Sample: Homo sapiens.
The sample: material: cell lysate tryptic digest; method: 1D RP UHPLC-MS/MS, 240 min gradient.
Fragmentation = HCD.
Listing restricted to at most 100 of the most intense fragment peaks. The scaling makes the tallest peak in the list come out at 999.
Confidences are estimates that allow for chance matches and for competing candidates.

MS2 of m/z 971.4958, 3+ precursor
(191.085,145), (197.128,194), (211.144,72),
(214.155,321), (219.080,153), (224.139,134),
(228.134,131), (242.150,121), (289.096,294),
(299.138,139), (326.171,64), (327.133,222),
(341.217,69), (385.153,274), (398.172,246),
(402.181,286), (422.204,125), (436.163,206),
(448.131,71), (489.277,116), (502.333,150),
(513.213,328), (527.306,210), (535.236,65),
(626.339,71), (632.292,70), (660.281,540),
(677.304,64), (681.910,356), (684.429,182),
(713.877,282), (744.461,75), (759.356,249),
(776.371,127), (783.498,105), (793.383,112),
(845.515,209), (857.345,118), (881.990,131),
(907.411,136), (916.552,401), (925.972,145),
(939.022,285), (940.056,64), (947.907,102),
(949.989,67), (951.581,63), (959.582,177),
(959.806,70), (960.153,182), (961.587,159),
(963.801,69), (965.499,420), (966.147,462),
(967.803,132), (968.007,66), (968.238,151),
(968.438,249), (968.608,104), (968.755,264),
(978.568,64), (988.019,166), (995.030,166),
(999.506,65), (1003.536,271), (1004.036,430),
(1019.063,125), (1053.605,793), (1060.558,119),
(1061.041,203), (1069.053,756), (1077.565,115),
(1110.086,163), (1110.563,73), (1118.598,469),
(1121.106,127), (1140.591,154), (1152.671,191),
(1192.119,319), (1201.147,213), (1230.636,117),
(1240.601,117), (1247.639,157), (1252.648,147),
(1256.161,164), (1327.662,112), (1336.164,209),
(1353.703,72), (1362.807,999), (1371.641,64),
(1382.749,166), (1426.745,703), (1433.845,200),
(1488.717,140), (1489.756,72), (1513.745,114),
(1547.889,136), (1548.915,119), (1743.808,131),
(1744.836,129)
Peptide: QLC(+57.02)QFVMENSQNAPLVHATLETLLR
Match confidence: high, 99%
Alternatives: -
Modifications: carbamidomethylation on C3
Formula: C126H206N36O39S2
Calculated monoisotopic mass: 2911.4684 Da
Precursor error: -1.0 ppm
Intensity explained: 57%
Cleavages seen: 17 of 24
Protein match: Exportin-1 (XPO1, O14980)
Position in protein: 207-231
Organism: Homo sapiens
Measured neutral mass: 2911.466 Da
What each peak is:
int(PL)	211.144
a2	214.155
b2-H2O	224.139
b2	242.150
int(C(+57.02)Q)	289.096
b3-NH3	385.153
b3	402.181
int(C(+57.02)QF)	436.163
y4	502.333
b4-NH3	513.213
y9²⁺	527.306
int(C(+57.02)QFV)	535.236
b5-NH3	660.281
b5	677.304
y12²⁺	681.910
y6	744.461
b6-NH3	759.356
b6	776.371
y7	845.515
y16²⁺	881.990
b7	907.411
y8	916.552
y17²⁺	939.022
p-H2O³⁺	965.499
y18-NH3²⁺	995.030
y18²⁺	1003.536
y18²⁺ M+1	1004.036
y9	1053.605
y19-NH3²⁺	1060.558
y19²⁺	1069.053
y20-NH3²⁺	1110.086
y20²⁺	1118.598
y10	1152.671
y21²⁺	1192.119
y22-NH3²⁺	1247.639
y22²⁺	1256.161
y23-NH3²⁺	1327.662
y23²⁺	1336.164
y12	1362.807
y13	1433.845
y14	1547.889
b15-NH3	1743.808